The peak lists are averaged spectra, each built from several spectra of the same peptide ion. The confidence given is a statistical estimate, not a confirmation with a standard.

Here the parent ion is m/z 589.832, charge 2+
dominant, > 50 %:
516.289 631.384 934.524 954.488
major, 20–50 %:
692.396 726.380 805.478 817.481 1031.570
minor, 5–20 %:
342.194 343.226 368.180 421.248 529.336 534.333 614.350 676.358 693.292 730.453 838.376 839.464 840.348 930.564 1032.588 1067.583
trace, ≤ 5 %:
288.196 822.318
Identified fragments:
288.196	y2 +LR
529.336	y4 +QI
692.396	y5 +Y
805.478	y6 +L
934.524	y7 +E
1031.570	y8 +P
516.289	y8^2
1032.588	y8 M+1
Assignment: FPELYQILR
Estimated confidence: 0.99
Alternatives: none
Elemental formula: C57H87N13O14
Intensity explained: 39%
Backbone bonds with an ion: 6 of 8
Order taken from the database: Q6-I7, L8-R9

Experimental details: The sample material stems from Zea mays. Dissociation method: CID.